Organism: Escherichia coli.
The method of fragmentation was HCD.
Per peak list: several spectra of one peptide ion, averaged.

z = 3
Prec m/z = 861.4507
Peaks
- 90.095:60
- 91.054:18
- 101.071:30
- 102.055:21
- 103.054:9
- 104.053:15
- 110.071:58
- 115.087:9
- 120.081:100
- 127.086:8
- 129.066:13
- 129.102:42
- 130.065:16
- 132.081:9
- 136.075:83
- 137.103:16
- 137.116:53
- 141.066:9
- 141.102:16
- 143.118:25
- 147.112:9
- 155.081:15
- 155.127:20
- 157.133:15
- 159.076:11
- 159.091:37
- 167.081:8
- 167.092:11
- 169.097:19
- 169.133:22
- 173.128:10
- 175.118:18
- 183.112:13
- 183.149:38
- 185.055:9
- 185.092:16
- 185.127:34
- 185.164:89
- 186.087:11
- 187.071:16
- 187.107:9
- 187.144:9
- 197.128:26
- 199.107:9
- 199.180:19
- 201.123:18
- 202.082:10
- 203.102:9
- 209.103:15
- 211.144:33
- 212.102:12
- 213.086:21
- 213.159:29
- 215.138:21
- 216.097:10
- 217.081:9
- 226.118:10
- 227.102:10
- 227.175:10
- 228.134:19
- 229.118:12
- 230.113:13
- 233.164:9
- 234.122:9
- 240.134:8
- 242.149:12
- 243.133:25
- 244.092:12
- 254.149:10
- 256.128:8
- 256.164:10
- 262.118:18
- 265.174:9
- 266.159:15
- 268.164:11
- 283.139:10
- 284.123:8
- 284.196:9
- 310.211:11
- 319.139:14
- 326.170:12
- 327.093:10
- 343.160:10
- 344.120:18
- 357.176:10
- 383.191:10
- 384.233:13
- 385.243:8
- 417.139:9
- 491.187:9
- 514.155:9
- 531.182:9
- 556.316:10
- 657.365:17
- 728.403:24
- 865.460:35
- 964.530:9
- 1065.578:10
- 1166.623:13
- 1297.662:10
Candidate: VINDNFGIIEGLMTTVHATTATQK[+8.0142] (confident)
Molecular formula: C106[13C]6H184N28[15N]2O37S
Monoisotopic mass: 2581.3301 Da
Bond coverage: 11 of 23
Source protein: Glyceraldehyde-3-phosphate dehydrogenase A (gapA, P0A9B2)
Protein positions: 161-184
Organism: Escherichia coli
Order not fixed by the main ion series: V1-I2, N3-L12, T20-A21, T22-Q23
Annotation: 101.071 = immonium Q; 102.055 = immonium E; 104.053 = immonium M; 110.071 = immonium H; 120.081 = immonium F; 137.116 = y1-18; 155.127 = y1; 185.164 = a2; 213.159 = b2; 265.174 = y2-18; 266.159 = y2-17; 284.196 = internal GII; 319.139 = internal NFG; 343.160 = internal IND; 344.120 = internal NDN; 384.233 = y3; 491.187 = internal NDNF; 556.316 = y5; 657.365 = y6; 728.403 = y7; 865.460 = y8; 964.530 = y9; 1065.578 = y10; 1166.623 = y11; 1297.662 = y12